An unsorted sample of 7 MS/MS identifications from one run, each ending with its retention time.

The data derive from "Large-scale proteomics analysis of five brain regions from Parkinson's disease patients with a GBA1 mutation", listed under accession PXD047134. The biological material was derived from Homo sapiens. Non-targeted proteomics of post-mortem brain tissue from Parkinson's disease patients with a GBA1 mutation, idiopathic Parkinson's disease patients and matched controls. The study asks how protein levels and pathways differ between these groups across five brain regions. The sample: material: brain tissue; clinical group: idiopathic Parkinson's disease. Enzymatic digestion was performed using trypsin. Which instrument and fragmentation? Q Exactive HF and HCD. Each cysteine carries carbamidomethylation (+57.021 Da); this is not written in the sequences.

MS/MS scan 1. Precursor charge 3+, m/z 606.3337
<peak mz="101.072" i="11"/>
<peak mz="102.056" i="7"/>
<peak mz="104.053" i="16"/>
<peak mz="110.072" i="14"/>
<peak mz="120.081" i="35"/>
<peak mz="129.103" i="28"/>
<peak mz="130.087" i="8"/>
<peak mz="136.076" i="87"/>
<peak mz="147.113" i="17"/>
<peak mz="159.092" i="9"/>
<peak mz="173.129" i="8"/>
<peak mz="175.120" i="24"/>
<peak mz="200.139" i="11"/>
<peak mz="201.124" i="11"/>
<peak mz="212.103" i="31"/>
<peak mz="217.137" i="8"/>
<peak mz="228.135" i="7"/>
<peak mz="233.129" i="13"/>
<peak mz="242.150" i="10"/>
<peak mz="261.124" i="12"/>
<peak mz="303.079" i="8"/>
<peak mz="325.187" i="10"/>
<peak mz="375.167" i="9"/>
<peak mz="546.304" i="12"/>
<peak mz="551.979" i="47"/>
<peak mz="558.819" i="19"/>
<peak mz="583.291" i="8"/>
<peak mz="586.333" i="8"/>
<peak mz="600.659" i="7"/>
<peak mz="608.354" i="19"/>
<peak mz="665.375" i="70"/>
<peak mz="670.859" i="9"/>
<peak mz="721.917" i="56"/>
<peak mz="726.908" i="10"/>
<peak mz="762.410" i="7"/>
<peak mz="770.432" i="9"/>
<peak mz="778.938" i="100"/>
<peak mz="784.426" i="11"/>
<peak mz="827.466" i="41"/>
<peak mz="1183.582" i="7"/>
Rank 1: YPNINVNFLRPSQVR
Assignment confidence: 99%
Lower-ranked matches: nothing close
Identified fragments: 101.072 imm(Q), 120.081 imm(F), 136.076 imm(Y), 175.120 y1, 200.139 internal NI-CO, 212.103 internal PN, 228.135 internal NI, 233.129 a2, 261.124 b2, 325.187 internal PNI, 375.167 b3, 551.979 y14+++, 558.819 y9++, 586.333 y5, 600.659 p-NH3+++, 608.354 y10++, 665.375 y11++, 721.917 y12++, 770.432 y13-NH3++, 778.938 y13++, 827.466 y14++
tR = 128.4 min

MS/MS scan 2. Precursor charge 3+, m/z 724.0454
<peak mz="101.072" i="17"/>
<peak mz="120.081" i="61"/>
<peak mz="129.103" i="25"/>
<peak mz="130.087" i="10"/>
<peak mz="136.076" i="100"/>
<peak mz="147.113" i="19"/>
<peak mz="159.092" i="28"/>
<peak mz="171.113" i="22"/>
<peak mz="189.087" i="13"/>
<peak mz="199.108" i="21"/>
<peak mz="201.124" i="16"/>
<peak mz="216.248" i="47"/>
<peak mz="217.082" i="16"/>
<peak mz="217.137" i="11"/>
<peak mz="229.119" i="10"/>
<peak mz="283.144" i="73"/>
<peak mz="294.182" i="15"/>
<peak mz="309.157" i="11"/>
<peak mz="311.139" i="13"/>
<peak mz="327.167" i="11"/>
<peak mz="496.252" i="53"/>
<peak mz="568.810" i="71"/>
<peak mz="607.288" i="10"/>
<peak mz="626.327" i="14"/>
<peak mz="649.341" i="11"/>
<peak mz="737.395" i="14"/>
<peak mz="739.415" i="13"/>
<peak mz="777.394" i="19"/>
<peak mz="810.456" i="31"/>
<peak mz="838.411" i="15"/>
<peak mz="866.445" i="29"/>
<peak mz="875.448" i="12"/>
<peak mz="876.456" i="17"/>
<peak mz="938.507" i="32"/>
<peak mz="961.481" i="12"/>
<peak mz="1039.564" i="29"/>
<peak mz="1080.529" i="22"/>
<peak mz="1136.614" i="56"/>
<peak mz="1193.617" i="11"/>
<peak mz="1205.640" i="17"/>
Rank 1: YPQLFQVTLDVELQPHDK
Assignment confidence: 99%
Lower-ranked matches: nothing close
Identified fragments: 101.072 imm(Q), 120.081 imm(F), 129.103 y1-H2O, 130.087 y1-NH3, 136.076 imm(Y), 147.113 y1, 496.252 y4, 607.288 y5-NH3, 649.341 b5, 737.395 y6, 777.394 b6, 866.445 y7, 876.456 b7, 1080.529 y9, 1193.617 y10, 1205.640 b10
tR = 160.4 min

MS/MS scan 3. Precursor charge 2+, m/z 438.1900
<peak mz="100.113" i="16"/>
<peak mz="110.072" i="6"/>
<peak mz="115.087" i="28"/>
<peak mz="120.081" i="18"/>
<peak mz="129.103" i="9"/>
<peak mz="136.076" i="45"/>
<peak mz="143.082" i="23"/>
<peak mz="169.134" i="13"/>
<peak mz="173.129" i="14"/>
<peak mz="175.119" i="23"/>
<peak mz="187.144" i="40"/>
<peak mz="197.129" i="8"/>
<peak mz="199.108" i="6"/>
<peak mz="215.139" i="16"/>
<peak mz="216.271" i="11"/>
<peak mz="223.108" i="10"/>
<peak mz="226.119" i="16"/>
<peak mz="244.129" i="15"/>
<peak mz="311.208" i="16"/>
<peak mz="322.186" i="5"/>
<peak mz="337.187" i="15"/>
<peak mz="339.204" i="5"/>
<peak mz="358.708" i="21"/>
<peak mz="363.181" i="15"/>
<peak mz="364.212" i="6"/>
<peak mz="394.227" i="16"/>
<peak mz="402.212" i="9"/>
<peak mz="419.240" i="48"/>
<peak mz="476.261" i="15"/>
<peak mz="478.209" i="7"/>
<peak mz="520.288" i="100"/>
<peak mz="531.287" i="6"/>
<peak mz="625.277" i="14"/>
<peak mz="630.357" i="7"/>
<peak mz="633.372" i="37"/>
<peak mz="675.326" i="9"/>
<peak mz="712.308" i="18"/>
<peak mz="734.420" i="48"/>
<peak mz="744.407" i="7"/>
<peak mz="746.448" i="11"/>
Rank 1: YSFDMGR
Assignment confidence: 99%
Lower-ranked matches: nothing close
Identified fragments: 120.081 imm(F), 136.076 imm(Y), 175.119 y1, 223.108 a2, 363.181 y3, 478.209 y4, 625.277 y5, 712.308 y6
Probable second peptide in the scan: AATITPFR (2+), giving 143.082 b2, 244.129 b3, 322.186 y2, 419.240 y3, 520.288 y4, 633.372 y5, 734.420 y6
tR = 70.7 min

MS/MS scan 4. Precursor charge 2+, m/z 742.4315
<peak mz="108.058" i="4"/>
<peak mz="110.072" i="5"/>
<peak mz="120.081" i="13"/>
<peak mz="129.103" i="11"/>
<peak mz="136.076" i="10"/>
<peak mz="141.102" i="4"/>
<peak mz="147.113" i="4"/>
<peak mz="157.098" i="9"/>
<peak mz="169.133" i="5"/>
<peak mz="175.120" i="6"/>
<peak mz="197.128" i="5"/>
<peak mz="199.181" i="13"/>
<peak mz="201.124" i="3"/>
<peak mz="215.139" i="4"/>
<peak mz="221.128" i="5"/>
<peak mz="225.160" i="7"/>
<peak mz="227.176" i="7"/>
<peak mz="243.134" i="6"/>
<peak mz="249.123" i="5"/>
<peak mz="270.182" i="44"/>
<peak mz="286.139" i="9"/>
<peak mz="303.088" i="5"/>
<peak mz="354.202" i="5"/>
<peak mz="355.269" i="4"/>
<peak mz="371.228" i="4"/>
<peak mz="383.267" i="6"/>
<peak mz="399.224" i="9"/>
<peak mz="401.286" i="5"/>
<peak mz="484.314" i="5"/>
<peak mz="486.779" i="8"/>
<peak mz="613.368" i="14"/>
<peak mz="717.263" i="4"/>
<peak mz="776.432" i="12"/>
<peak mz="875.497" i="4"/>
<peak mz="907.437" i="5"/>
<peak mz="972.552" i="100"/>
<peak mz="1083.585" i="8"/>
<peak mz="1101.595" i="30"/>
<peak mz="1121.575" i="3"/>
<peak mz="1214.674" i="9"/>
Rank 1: GVLIEPVYPDIIR
Assignment confidence: 99%
Lower-ranked matches: nothing close
Identified fragments: 129.103 a2, 136.076 imm(Y), 157.098 b2, 169.133 internal PV-CO, 175.120 y1, 197.128 internal PV, 199.181 internal LI-CO, 215.139 internal IE-CO, 227.176 internal LI, 243.134 internal IE, 270.182 b3, 355.269 a4, 383.267 b4, 401.286 y3, 486.779 y8++, 613.368 y5, 776.432 y6, 875.497 y7, 972.552 y8, 1101.595 y9, 1214.674 y10
tR = 152.4 min

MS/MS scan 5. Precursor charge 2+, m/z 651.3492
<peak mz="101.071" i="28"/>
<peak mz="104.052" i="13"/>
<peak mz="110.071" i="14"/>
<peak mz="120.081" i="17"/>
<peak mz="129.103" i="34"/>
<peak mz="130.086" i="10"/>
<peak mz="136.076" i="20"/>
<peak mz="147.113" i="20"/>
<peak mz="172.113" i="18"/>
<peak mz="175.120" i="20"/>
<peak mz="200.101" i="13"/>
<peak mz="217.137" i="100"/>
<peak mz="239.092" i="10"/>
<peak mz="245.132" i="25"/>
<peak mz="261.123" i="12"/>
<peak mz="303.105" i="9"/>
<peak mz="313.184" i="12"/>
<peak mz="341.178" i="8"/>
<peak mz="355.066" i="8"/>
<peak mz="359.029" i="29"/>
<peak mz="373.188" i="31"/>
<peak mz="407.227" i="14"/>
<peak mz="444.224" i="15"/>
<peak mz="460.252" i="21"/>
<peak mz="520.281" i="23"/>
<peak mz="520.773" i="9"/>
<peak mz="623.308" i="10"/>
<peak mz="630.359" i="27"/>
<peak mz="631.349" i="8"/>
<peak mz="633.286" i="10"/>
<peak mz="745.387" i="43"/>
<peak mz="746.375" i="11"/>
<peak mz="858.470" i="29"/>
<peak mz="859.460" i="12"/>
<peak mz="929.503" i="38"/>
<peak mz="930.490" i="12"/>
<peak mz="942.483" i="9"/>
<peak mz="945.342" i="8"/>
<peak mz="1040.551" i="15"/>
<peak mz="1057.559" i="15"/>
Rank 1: MIQAIDGINAQK
Assignment confidence: 99%
Lower-ranked matches: nothing close
Identified fragments: 101.071 imm(Q), 104.052 imm(M), 129.103 y1-H2O, 130.086 y1-NH3, 147.113 y1, 217.137 a2, 245.132 b2, 373.188 b3, 444.224 b4, 460.252 y4, 520.281 y10-H2O++, 520.773 y10-NH3++, 630.359 y6, 745.387 y7, 858.470 y8, 929.503 y9, 1040.551 y10-NH3, 1057.559 y10
tR = 81.6 min

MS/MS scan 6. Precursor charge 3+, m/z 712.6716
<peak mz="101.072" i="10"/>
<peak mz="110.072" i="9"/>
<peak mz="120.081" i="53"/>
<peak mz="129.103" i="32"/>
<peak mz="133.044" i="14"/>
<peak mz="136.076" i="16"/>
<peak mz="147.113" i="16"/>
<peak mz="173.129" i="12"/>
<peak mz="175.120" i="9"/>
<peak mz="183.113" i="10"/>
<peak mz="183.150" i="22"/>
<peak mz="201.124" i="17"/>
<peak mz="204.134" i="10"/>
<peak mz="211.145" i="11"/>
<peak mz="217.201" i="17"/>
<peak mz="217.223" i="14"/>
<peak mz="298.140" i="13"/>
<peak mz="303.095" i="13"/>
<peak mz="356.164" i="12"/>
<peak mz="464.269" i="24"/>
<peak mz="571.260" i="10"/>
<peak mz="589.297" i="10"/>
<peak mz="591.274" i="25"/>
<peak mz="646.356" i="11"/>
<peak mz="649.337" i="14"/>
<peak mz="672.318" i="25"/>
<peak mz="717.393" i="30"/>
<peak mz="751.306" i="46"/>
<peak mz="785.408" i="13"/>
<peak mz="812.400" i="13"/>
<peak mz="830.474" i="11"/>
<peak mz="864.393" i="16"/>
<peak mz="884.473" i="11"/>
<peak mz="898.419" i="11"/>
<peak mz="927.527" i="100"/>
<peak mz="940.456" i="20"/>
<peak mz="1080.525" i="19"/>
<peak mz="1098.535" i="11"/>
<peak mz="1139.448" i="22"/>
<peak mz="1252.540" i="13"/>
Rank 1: ISAEGVDIVLDCLCGDNTGK
Assignment confidence: 99%
Lower-ranked matches: nothing close
Identified fragments: 129.103 y1-H2O, 133.044 imm(C(cam)), 147.113 y1, 173.129 a2, 183.113 b2-H2O, 201.124 b2, 204.134 y2, 591.274 y6, 672.318 b7, 751.306 y7, 785.408 b8, 864.393 y8, 884.473 b9, 1139.448 y10, 1252.540 y11
Probable second peptide in the scan: EPTPSIASDISLPIATQELR (3+), giving 175.120 y1, 646.356 y5, 717.393 y6, 830.474 y7, 898.419 b9, 927.527 y8, 1098.535 b11
tR = 158.4 min

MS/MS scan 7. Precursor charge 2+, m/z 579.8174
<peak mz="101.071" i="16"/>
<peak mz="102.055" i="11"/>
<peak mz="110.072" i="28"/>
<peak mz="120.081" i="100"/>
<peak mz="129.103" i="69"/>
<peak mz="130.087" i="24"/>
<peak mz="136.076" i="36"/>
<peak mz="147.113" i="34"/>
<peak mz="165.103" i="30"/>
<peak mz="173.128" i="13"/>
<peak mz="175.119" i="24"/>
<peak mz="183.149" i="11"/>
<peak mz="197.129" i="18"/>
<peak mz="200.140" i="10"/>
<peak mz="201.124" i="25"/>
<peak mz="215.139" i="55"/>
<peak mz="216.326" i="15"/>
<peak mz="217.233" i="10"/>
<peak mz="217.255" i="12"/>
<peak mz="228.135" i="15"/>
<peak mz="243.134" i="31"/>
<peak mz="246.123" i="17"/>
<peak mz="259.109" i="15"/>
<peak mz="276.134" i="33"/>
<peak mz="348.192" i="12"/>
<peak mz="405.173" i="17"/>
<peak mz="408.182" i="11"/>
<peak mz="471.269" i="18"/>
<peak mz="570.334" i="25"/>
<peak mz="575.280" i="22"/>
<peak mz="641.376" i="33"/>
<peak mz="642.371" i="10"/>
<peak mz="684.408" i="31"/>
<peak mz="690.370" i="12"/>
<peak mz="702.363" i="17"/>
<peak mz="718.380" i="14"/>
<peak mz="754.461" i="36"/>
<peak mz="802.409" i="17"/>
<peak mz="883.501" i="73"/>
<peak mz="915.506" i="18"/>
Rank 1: FQELAVQAPR
Assignment confidence: 99%
Lower-ranked matches: nothing close
Identified fragments: 101.071 imm(Q), 102.055 imm(E), 120.081 imm(F), 175.119 y1, 259.109 b2-NH3, 276.134 b2, 405.173 b3, 471.269 y4, 570.334 y5, 641.376 y6, 754.461 y7, 883.501 y8
tR = 80.7 min